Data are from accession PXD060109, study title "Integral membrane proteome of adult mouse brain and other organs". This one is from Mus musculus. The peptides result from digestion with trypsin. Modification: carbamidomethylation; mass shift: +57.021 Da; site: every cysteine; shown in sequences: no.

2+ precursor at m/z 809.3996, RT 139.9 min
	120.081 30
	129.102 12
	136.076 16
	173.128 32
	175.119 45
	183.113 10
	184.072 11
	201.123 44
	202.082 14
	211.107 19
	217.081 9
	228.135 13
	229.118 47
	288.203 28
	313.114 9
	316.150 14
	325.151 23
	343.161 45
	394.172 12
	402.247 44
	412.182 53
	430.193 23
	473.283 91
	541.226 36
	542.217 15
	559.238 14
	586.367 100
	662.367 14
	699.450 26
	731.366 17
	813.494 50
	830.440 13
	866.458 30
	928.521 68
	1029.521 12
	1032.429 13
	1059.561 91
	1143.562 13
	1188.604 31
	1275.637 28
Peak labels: 175.12 -> y1 | 288.20 -> y2 | 402.25 -> y3 | 473.28 -> y4 | 586.37 -> y5 | 699.45 -> y6 | 813.49 -> y7 | 928.52 -> y8 | 1059.56 -> y9 | 1188.60 -> y10 | 1275.64 -> y11 | 229.12 -> b2 | 343.16 -> b3 | 430.19 -> b4 | 559.24 -> b5 | 1032.43 -> b9 | 211.11 -> b2-H2O | 325.15 -> b3-H2O | 412.18 -> b4-H2O | 541.23 -> b5-H2O | 201.12 -> a2 | 184.07 -> internal NS-H2O | 202.08 -> internal NS | 217.08 -> internal SE | 228.14 -> internal LN
Potential peptides: {"[+27.9949]-SLNSEMDNILANLR": 0.75, "S[+27.9949]LNSEMDNILANLR": 0.10}
Source protein: Trifunctional enzyme subunit alpha, mitochondrial (Hadha, Q8BMS1)
Position in protein: 647-660
Neutral mass: 1616.785 Da